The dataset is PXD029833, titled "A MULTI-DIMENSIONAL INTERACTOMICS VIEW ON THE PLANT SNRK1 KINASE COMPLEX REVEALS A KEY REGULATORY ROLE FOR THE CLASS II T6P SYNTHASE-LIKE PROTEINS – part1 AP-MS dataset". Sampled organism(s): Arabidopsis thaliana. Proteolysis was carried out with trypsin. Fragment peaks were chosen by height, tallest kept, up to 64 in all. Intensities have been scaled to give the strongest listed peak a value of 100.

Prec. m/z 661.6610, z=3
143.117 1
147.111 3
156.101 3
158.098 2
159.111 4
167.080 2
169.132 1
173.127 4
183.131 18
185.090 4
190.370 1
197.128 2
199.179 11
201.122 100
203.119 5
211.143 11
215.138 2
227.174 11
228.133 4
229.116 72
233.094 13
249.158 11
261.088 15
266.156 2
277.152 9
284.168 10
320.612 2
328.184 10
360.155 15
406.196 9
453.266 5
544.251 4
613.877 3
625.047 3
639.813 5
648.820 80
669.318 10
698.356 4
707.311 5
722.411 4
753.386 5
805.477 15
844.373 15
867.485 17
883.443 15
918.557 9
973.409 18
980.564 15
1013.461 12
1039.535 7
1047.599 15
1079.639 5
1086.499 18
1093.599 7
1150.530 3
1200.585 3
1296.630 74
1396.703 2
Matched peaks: 147.111 is y(1) | 284.168 is y(2) | 544.251 is y(4) | 707.311 is y(5) | 844.373 is y(6) | 973.409 is y(7) | 1086.499 is y(8) | 1296.630 is y(10) | 648.820 is y(10)^2 | 698.356 is y(11)^2 | 229.116 is b(2) | 328.184 is b(3) | 266.156 is y(2)-H2O | 639.813 is y(10)-H2O^2 | 669.318 is b(6)-H2O | 201.122 is a(2) | 169.132 is internal VP-CO | 197.128 is internal VP | 199.179 is internal LI-CO | 211.143 is internal PL | 227.174 is internal LI | 233.094 is internal EM-CO | 261.088 is internal EM | 360.155 is internal VEM | 453.266 is internal PLIE | 753.386 is internal PLIEHY
Call: DLVEMVPLIEHYMEHK (almost certain, 99%)
Mods: none | Chemical formula: C89H139N21O26S2 | Calculated monoisotopic mass: 1981.9642 Da | Bonds covered: 11 of 15 | Observed mass: 1981.961 Da | Residues the ladder does not order: D1-L2, E4-M5, P7-L8, M13-E14